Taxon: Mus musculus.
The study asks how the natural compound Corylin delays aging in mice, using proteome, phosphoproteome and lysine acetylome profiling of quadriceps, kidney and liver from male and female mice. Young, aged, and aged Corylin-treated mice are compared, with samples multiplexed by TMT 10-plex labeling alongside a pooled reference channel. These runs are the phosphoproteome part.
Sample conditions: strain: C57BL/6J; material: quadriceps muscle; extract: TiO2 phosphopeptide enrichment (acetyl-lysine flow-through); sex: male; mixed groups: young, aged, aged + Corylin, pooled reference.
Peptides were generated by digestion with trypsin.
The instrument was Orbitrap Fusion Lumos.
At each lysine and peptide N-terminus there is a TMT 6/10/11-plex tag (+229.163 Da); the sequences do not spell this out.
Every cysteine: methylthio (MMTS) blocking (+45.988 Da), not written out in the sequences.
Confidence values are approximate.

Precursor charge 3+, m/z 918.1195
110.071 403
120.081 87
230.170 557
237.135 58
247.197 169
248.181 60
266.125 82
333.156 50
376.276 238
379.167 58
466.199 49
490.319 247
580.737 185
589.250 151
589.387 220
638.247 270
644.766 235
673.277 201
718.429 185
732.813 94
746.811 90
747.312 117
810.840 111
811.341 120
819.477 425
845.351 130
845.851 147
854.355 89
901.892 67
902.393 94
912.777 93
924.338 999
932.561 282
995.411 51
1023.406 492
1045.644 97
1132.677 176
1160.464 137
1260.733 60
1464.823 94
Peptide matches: {"CSGN[+0.9840]GGGDVHQGFQSLLTEVNK": "95%"}
Modifications: deamidation on N4
Precursor error: +0.2 ppm
Order not shown by the fragments: G3-N4, G5-D8
Fragment assignments:
110.071 403 imm H
120.081 87 imm F
230.170 557 whole tag
237.135 58 internal VH
247.197 169 unassigned
248.181 60 unassigned
266.125 82 internal HQ
333.156 50 internal QGF
376.276 238 y1
379.167 58 b1
466.199 49 b2
490.319 247 y2
580.737 185 b10++
589.250 151 unassigned
589.387 220 y3
638.247 270 b4
644.766 235 b11++
673.277 201 b12++
718.429 185 y4
732.813 94 unassigned
746.811 90 b13++
747.312 117 b13++ isotope
810.840 111 b14++
811.341 120 b14++ isotope
819.477 425 y5
845.351 130 b15-H2O++
845.851 147 b15-H2O++ isotope
854.355 89 b15++
901.892 67 b16-H2O++
902.393 94 b16-NH3++
912.777 93 unassigned
924.338 999 b8
932.561 282 y6
995.411 51 a9
1023.406 492 b9
1045.644 97 y7
1132.677 176 y8
1160.464 137 b10
1260.733 60 y9
1464.823 94 y11